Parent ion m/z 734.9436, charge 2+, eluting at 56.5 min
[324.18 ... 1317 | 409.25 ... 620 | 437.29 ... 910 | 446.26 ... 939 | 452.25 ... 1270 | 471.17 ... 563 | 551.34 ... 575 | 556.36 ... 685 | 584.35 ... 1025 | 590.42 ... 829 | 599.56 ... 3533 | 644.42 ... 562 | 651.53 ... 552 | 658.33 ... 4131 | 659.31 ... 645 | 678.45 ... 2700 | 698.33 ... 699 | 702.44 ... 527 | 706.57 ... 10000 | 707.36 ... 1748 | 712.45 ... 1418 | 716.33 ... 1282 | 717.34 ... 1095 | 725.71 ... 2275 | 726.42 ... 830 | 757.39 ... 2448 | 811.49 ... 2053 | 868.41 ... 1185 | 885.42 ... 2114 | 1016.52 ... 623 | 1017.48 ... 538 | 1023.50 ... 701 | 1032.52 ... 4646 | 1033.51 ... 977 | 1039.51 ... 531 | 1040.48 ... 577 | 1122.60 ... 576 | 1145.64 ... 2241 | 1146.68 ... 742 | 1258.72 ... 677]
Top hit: LPILFQVPDVLSK (0.99)
Molecular formula: C71H117N15O18
Calculated mass: 1467.8701 Da
Explained intensity: 57%
Backbone bonds with an ion: 9 of 12
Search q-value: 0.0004
Observed mass: 1467.873 Da
Termini: one end was not made by the enzyme
Order not fixed by the main ion series: P8-D9, L11-K13
Peaks accounted for: [(446.26, "y4"), (658.33, "y6"), (757.39, "y7"), (885.42, "y8"), (1032.52, "y9"), (1145.64, "y10"), (1258.72, "y11"), (678.45, "y12 2+"), (324.18, "b3"), (437.29, "b4"), (584.35, "b5"), (712.45, "b6"), (811.49, "b7"), (1023.50, "b9"), (1122.60, "b10"), (868.41, "y8-NH3"), (409.25, "a4"), (556.36, "a5"), (725.71, "p-H2O 2+"), (659.31, "y6 isotope"), (1033.51, "y9 isotope"), (1146.68, "y10 isotope")]

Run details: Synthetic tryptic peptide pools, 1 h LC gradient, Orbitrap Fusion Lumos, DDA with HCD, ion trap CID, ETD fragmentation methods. Sample conditions: run type: standard; material: synthetic tryptic peptide pool. Fragmentation method: CID. MS2 resolution: low (0.5 m/z tolerance). Source: synthetic peptides.